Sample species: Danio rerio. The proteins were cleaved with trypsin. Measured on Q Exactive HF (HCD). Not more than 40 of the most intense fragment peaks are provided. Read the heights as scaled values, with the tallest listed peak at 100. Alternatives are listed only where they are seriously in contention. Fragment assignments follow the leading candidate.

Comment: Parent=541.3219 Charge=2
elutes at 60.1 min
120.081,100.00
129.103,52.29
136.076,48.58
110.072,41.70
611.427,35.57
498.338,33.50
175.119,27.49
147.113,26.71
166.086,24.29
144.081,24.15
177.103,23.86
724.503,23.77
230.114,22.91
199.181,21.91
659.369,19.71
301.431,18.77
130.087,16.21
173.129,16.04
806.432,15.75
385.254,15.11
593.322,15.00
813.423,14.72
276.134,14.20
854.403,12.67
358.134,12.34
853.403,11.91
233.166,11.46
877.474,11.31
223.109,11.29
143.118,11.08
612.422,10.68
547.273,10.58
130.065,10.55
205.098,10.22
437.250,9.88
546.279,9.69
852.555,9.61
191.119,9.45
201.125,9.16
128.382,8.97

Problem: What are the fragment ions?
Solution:
  175.12 y(1)
  385.25 y(3)
  498.34 y(4)
  611.43 y(5)
  724.50 y(6)
  852.56 y(7)
  358.13 b(3)

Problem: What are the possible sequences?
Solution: DNQLLLPLR (0.99)

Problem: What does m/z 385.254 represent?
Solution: The ion observed at m/z 385.254 is y(3). It represents the last 3 residues (PLR), charge 1+.

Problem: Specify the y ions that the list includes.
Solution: y1, y3, y4, y5, y6 and y7.

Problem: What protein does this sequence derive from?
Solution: Uncharacterized protein isoform X1 (si:rp71-15k1.1, A0AC58HXE2), residues 402 to 410.